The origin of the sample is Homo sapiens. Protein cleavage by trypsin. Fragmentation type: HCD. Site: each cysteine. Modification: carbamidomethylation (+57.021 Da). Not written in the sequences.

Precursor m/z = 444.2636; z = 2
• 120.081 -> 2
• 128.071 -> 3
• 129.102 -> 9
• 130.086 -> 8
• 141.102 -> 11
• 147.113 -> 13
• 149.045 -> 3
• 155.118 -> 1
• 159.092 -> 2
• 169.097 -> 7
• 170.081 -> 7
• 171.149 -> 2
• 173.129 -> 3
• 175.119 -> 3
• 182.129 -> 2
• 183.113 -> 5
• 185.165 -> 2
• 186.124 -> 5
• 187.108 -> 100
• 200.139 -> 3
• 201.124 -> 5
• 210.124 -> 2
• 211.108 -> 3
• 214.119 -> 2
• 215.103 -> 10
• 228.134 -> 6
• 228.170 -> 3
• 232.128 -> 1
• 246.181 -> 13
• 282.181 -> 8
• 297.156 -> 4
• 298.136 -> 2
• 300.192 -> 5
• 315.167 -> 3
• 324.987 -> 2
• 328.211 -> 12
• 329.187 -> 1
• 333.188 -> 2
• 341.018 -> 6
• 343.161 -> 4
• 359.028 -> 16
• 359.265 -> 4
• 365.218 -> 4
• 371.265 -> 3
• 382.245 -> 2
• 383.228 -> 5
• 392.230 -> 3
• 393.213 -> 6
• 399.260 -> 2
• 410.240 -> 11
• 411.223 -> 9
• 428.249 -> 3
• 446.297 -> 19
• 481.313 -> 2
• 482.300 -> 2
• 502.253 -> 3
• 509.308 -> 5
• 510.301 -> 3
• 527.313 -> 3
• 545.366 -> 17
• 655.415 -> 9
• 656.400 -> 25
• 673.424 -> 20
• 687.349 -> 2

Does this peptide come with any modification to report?
Yep: deamidation on N1.

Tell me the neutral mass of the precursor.
886.513 Da, the result of (m/z minus 1.00728) times 2.

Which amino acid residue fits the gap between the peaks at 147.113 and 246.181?
Subtraction gives 99.068, which matches the residue mass of valine (V) (99.068).

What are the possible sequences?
{"N[+0.9840]VQVSLVK": "high, 99%"}

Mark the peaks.
129.10 y1-H2O+, 130.09 y1-NH3+, 147.11 y1+, 173.13 SL-CO internal, 183.11 SL-H2O internal, 187.11 a2+, 200.14 VQ-CO internal, 201.12 SL internal, 215.10 b2+, 228.13 VQ internal, 228.17 y2-H2O+, 246.18 y2+, 282.18 VSL-H2O internal, 300.19 VSL internal, 315.17 a3+, 328.21 y6-H2O++, 343.16 b3+, 359.27 y3+, 399.26 VSLV internal, 428.25 QVSL internal, 446.30 y4+, 545.37 y5+, 655.42 y6-H2O+, 656.40 y6-NH3+, 673.42 y6+

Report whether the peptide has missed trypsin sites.
No missed sites.

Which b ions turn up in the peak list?
b2 and b3.

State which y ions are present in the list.
y1, y2, y3, y4, y5 and y6.

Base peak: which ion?
Identity of m/z 187.108: a2+ - the first 2 residues (NV), charge 1+, minus CO.